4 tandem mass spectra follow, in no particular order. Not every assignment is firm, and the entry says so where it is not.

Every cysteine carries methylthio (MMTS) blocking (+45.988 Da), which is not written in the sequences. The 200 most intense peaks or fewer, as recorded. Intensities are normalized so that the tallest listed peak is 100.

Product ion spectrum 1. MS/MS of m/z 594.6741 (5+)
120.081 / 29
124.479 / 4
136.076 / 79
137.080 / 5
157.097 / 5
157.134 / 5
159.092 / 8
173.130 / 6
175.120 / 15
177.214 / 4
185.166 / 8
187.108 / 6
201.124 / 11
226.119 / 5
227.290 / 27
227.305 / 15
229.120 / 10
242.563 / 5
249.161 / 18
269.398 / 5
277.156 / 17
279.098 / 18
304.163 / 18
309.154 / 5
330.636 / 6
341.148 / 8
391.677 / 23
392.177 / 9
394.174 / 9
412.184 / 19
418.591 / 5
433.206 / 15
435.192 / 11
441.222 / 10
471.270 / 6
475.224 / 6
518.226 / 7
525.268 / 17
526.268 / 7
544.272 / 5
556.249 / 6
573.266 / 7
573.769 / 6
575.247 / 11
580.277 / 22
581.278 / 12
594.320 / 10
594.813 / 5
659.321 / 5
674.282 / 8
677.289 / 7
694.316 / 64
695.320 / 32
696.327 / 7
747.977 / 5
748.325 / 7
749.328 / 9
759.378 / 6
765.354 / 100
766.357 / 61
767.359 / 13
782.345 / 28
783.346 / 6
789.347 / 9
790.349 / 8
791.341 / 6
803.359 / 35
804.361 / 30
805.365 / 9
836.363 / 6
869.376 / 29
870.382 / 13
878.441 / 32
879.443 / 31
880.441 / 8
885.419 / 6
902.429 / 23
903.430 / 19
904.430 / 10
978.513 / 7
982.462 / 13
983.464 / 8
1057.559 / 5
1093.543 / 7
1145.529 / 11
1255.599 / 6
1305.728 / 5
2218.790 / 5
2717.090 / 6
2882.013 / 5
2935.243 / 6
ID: VGWSDEISPEN(+0.98)GFQYIYLSPEDHER picked at isotope +1 [0.45] / VGWSDEISPENGFQYIYLSPEDHER picked at isotope +2 [0.40]
Deamidation and a 13C precursor both add about 1 Da.
Fragment annotation, taking the likeliest candidate: imm F 120.081, imm Y 136.076, imm Y isotope 137.080, b2 157.097, imm W 159.092, y1 175.120, y2 304.163, y6++ 391.677, y6++ isotope 392.177, y7++ 435.192, y3 441.222, y4 556.249, y9++ 573.266, y9++ isotope 573.769, b6 674.282, y6 782.345, y6 isotope 783.346, y7 869.376, y7 isotope 870.382, y8 982.462, y8 isotope 983.464, y9 1145.529

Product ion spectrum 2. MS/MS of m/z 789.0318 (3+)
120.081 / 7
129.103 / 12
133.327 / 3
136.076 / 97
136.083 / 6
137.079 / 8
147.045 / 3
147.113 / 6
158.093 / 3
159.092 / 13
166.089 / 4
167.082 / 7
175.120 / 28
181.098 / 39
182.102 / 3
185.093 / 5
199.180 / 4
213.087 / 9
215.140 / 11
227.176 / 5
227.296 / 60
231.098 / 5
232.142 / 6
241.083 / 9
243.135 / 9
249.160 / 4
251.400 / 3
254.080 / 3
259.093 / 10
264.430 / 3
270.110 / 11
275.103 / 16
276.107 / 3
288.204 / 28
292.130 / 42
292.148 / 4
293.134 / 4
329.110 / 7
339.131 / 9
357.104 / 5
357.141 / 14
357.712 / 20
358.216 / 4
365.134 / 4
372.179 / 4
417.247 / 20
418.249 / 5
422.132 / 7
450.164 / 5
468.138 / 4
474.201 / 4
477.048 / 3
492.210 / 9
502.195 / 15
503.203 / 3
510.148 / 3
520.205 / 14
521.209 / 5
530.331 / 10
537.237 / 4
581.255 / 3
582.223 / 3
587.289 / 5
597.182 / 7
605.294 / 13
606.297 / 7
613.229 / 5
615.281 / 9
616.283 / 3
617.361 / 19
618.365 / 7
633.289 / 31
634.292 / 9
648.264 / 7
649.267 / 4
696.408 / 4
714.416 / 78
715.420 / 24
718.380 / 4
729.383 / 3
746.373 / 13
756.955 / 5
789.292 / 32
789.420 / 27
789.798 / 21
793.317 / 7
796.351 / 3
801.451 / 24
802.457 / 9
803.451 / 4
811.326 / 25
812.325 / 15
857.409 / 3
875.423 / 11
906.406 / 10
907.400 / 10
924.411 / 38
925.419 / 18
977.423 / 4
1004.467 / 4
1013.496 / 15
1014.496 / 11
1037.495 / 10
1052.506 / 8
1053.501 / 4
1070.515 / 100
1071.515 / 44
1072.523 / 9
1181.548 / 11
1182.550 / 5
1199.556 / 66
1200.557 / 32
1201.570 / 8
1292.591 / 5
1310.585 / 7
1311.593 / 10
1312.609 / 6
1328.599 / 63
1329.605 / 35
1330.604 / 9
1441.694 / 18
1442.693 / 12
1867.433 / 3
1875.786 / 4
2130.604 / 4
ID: YQPDGSYLIEEGN(-17.03)DSPSLELR [0.75]
Fragment annotation: imm Y 136.076, imm Y isotope 137.079, y1-NH3 158.093, internal SP-H2O 167.082, y1 175.120, internal SP 185.093, internal LI-CO 199.180, internal PD 213.087, internal IE-CO 215.140, internal LI 227.176, internal EE-CO 231.098, internal EE-H2O 241.083, internal IE 243.135, internal EE 259.093, internal PDG 270.110, b2-NH3 275.103, b2-NH3 isotope 276.107, y2 288.204, b2 292.130, b2 isotope 293.134, internal GN(-17.03)DS 357.104, internal PDGS 357.141, y6++ 357.712, y6++ isotope 358.216, internal IEE 372.179, y3 417.247, y3 isotope 418.249, internal PDGSY 520.205, internal PDGSY isotope 521.209, y4 530.331, y5 617.361, y5 isotope 618.365, internal PDGSYL 633.289, internal PDGSYL isotope 634.292, b6 648.264, b6 isotope 649.267, y6-H2O 696.408, y6 714.416, y6 isotope 715.420, b7-H2O 793.317, y7 801.451, y7 isotope 802.457, b7 811.326, b7 isotope 812.325, b8-H2O 906.406, b8 924.411, b8 isotope 925.419, y9 1013.496, y9 isotope 1014.496, b9 1037.495, y10-H2O 1052.506, y10-H2O isotope 1053.501, y10 1070.515, y10 isotope 1071.515, y10 2nd isotope 1072.523, y11-H2O 1181.548, y11-H2O isotope 1182.550, y11 1199.556, y11 isotope 1200.557, y11 2nd isotope 1201.570, y12-H2O 1310.585, y12-H2O isotope 1311.593, y12 1328.599, y12 isotope 1329.605, y12 2nd isotope 1330.604, y13 1441.694, y13 isotope 1442.693

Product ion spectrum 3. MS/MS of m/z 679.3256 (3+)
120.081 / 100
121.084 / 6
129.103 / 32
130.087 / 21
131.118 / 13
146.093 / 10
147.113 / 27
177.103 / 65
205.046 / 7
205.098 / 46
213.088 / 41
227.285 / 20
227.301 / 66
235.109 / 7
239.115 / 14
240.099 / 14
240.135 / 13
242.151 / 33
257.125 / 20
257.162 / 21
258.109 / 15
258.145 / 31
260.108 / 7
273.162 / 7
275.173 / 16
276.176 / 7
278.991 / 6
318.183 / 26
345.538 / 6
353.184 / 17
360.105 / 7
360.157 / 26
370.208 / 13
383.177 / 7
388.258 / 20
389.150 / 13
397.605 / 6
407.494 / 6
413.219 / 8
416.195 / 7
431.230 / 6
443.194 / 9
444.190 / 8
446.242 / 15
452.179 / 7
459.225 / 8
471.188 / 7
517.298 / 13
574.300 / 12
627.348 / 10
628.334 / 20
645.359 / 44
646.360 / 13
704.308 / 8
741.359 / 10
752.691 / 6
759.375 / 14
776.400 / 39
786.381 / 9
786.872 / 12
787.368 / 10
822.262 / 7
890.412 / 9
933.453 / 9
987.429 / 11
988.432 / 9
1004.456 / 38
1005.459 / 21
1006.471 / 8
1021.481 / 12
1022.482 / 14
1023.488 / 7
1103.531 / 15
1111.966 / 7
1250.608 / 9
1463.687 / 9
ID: none found

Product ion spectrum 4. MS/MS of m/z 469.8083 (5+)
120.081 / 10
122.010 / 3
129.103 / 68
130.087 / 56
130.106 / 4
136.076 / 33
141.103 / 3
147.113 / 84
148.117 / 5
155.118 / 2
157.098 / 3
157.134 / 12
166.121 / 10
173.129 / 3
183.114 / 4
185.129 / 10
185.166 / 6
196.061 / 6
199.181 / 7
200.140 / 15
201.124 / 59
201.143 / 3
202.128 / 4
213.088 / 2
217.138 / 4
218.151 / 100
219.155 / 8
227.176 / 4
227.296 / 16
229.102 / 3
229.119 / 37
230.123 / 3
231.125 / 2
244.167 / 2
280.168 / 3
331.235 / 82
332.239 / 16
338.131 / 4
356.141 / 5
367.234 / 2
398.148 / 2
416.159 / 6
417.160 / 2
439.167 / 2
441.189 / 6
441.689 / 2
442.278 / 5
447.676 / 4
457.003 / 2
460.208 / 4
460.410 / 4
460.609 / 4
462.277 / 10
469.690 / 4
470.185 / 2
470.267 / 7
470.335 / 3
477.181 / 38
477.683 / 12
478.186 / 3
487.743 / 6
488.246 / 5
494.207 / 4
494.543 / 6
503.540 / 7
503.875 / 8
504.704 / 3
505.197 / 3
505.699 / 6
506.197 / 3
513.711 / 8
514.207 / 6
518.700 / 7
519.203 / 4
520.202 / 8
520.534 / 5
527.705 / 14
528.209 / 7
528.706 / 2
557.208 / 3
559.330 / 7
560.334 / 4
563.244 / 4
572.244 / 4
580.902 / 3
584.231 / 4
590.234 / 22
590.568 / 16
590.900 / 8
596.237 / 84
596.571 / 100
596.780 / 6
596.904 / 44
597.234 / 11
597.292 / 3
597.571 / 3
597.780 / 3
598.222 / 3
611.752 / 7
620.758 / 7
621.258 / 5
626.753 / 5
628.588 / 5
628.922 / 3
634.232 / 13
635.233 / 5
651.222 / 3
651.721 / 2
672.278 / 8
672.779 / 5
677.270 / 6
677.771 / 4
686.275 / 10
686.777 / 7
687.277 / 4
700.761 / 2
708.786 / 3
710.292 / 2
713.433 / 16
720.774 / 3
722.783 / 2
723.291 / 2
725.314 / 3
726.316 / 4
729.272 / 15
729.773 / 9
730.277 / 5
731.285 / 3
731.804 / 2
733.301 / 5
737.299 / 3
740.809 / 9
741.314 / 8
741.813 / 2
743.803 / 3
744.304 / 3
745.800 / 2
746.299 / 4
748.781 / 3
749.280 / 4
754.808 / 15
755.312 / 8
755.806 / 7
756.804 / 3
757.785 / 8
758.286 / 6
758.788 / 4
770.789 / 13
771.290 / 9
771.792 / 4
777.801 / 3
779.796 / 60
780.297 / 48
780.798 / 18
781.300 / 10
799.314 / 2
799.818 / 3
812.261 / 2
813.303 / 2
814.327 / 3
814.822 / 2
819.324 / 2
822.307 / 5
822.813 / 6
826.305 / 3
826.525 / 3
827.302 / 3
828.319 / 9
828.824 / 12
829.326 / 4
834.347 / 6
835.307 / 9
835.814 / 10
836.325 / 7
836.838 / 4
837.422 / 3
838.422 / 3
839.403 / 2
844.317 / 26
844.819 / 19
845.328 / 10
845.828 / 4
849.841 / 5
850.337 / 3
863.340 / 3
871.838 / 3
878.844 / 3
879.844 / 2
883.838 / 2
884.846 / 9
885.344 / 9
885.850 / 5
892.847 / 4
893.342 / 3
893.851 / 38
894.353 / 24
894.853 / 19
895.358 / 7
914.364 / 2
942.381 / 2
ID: VETGVEQGDTVSMHYDPMIAK plus a calcium ion in place of two protons (+37.947 Da), site not determined [0.40]
Fragment annotation: y1-H2O 129.103, y1-NH3 130.087, y1-H2O isotope 130.106, imm Y 136.076, y1 147.113, y1 isotope 148.117, internal GV 157.098, internal IA-CO 157.134, y3++ 166.121, internal IA 185.129, y2-H2O 200.140, a2 201.124, y2-H2O isotope 201.143, a2 isotope 202.128, internal DP 213.088, y2 218.151, y2 isotope 219.155, internal PM 229.102, b2 229.119, b2 isotope 230.123, y5++ 280.168, y3 331.235, y3 isotope 332.239, internal SMH-H2O 338.131, internal SMH 356.141, internal HYD 416.159, internal HYD isotope 417.160, y4 462.277, y8++ 487.743, y8++ isotope 488.246, internal SMHY 519.203, y5 559.330, y5 isotope 560.334, y10++ 596.780, b14-H2O++ 745.800, b14-NH3++ 746.299, b14++ 754.808, b14++ isotope 755.312, y7 837.422, y7 isotope 838.422, b16-H2O++ 884.846, b16-H2O++ isotope 885.344, b16-H2O++ 2nd isotope 885.850, b16++ 893.851, b16++ isotope 894.353, b16++ 2nd isotope 894.853, b16++ 3rd isotope 895.358, b17++ 942.381

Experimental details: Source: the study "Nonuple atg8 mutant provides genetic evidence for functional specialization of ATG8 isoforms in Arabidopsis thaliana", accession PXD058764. Sample species: Arabidopsis thaliana. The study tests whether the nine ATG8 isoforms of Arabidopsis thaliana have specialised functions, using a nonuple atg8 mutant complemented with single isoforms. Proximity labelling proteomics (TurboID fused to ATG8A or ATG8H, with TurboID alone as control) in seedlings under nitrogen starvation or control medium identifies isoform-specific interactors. Seedlings in ½ MS or nitrogen-free ½ MS overnight, 50 µM biotin 1 h; streptavidin pull-down, on-bead trypsin digestion; nanoLC C18 120 min gradient, Orbitrap Exploris 480 DDA with FAIMS (CV −45/−60/−75 V). Protein cleavage by trypsin. MS2 spectra: HCD, acquired on Orbitrap Exploris 480.